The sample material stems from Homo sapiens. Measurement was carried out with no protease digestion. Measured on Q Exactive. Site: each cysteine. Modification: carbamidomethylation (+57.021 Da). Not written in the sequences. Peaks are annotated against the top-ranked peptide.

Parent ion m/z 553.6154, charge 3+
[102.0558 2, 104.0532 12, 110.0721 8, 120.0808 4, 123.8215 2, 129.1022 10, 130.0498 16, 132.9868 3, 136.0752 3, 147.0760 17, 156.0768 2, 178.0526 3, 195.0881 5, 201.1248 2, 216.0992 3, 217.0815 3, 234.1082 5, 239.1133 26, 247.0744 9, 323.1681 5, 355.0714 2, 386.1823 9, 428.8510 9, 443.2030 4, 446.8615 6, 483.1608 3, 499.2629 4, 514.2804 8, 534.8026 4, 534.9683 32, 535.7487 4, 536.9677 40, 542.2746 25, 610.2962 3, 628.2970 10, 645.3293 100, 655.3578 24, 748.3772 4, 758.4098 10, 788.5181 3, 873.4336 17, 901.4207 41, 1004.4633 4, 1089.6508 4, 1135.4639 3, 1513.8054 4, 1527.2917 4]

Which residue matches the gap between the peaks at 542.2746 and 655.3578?
Between the peaks lies a gap of 113.0832, matching leucine or isoleucine (L/I), for which the residue mass is 113.0841.

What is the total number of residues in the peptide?
15 amino acid residues.

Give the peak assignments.
147.0760,y1 +Q
234.1082,y2 +S
645.3293,y6
323.1681,y6++
758.4098,y7 +L
873.4336,y8 +D
239.1133,b2 +TH
386.1823,b3 +F
443.2030,b4 +G
542.2746,b5 +V
655.3578,b6 +L
901.4207,b8 +MD
130.0498,y1-NH3
216.0992,y2-H2O
217.0815,y2-NH3
628.2970,y6-NH3
748.3772,b14-NH3++
247.0744,int. MD
499.2629,int. PRSAS
104.0532,imm(M)
110.0721,imm(H)
120.0808,imm(F)

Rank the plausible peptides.
THFGVLMDLPRSASQ
Confidence: confident, 99%
Other candidates: -

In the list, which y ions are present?
y1, y2, y6, y7 and y8.

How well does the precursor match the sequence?
-0.2 ppm, based on a calculated m/z of 553.6155.

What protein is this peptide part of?
Adhesion G-protein coupled receptor G6 (ADGRG6, Q86SQ4), residues 841 to 855.

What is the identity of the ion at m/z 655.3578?
The ion b6 gives the peak at m/z 655.3578; it corresponds to the first 6 residues (THFGVL), charge 1+.